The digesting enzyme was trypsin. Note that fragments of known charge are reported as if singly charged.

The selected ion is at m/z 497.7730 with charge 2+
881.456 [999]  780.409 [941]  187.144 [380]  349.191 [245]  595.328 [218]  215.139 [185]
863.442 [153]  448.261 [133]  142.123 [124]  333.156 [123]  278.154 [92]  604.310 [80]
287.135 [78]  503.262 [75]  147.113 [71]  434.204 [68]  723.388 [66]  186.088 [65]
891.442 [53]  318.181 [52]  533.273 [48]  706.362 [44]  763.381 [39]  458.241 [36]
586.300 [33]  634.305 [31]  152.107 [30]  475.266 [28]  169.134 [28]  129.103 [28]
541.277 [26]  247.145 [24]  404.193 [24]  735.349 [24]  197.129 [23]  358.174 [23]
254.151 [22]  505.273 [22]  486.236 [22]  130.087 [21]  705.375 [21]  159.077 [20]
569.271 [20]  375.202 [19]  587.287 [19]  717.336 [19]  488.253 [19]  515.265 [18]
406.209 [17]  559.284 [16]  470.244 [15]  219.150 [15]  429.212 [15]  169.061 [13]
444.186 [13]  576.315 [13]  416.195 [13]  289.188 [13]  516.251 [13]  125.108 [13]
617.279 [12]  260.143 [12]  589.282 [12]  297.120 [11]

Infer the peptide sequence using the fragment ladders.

At charge 2+, a precursor m/z of 497.7730 gives a neutral mass of 993.531 Da.

y ladder (C-terminus first), start = water + proton (19.018):
y1 147.113: +128.095 = K
y2 278.154: +131.041 = M
y3 349.191: +71.037 = A
y4 448.261: +99.070 = V
y5 595.328: +147.067 = F
y6 723.388: +128.060 = Q
y7 780.409: +57.021 = G
y8 881.456: +101.047 = T
Remaining mass between the last y ion and MH+: 113.08 = L/I

Result: ITGQFVAMK, 993.532 Da (calculated). These steps cannot tell L from I.

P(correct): 99%
Peak identities: 129.103 y1-18 | 130.087 y1-17 | 147.113 y1 | 159.077 int(TG) | 186.088 int(GQ) | 187.144 a2 | 197.129 b2-18 | 215.139 b2 | 219.150 int(FV-28) | 247.145 int(FV) | 254.151 b3-18 | 260.143 y2-18 | 278.154 y2 | 287.135 int(TGQ) | 318.181 int(FVA) | 333.156 int(GQF) | 349.191 y3 | 375.202 int(QFV) | 434.204 int(TGQF) | 448.261 y4 | 595.328 y5 | 706.362 y6-17 | 723.388 y6 | 763.381 y7-17 | 780.409 y7 | 863.442 y8-18 | 881.456 y8